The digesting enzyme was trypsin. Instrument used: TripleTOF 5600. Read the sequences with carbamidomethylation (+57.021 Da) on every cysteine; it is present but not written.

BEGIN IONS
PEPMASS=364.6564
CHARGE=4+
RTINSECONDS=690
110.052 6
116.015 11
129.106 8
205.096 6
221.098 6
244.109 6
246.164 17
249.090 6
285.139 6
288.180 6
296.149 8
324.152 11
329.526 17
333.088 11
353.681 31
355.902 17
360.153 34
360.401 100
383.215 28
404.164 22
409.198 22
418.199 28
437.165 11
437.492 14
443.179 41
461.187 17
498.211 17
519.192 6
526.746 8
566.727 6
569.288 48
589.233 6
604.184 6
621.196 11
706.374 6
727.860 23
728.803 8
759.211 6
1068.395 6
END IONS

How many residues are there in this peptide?
Residues: 11.

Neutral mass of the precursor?
Neutral mass: 1454.596 Da; formula: (m/z − 1.00728) × 4.

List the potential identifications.
KCDGCEHWHAR [99%]

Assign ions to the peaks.
y3 (383.215) | y4 (569.288) | y5²⁺ (353.681) | y6²⁺ (418.199) | y7²⁺ (498.211) | y10³⁺ (443.179) | b3 (404.164) | b4 (461.187) | y6-H2O²⁺ (409.198) | b5-NH3 (604.184) | precursor-H2O⁴⁺ (360.153) | precursor-NH3⁴⁺ (360.401) | CDG internal (333.088)

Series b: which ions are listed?
b3 and b4.

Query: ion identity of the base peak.
The identity of the m/z 360.401 peak is precursor-NH3⁴⁺: the whole peptide after loss of ammonia.

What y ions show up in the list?
y3, y4, y5, y6, y7 and y10.

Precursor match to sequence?
The error is +2.3 ppm, given a calculated m/z of 364.6556.